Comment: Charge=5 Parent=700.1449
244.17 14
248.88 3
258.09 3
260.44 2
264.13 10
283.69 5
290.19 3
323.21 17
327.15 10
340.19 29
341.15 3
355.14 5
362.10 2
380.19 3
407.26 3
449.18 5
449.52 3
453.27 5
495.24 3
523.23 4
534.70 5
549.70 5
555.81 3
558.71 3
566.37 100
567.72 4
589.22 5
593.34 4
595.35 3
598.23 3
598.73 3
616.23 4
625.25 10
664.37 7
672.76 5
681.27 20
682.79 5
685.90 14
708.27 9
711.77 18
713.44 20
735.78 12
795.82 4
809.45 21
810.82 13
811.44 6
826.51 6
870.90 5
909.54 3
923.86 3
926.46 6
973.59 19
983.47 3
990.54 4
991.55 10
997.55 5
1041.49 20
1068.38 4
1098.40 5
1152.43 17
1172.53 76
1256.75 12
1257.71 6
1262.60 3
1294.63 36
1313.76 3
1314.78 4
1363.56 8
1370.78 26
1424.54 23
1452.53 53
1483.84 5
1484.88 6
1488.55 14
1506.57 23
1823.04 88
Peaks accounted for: 244.17 = y2+ +PK, 566.37 = y5+ +PPK, 283.69 = y5++, 713.44 = y6+ +F, 826.51 = y7+ +L, 973.59 = y8+ +F, 1256.75 = y11+ +PSV, 1313.76 = y12+ +G, 1370.78 = y13+ +G, 685.90 = y13++, 1823.04 = y17+, 1152.43 = b8+, 625.25 = b9++ +P, 1506.57 = b11+ +PC[Carbamidomethyl], 567.72 = b8-H2O++, 616.23 = b9-H2O++, 1488.55 = b11-H2O+, 258.09 = internal C[Carbamidomethyl]P, 323.21 = internal PPK, 340.19 = internal PEL, 355.14 = internal C[Carbamidomethyl]PP, 453.27 = internal PELL, 523.23 = internal PPC[Carbamidomethyl]PA
Plausible peptides:
- SC[Carbamidomethyl]DK[Hex]THTC[Carbamidomethyl]PPC[Carbamidomethyl]PAPELLGGPSVFLFPPKPK, 35%
- anything else, 65%

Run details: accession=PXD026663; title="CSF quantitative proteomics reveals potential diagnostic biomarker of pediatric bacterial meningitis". Species: Homo sapiens. Recorded for this sample: material: cerebrospinal fluid. The enzyme used for digestion was trypsin. What were the spectra measured on? Q Exactive. Fragment m/z values are singly charged equivalents where a charge could be assigned, and as recorded otherwise.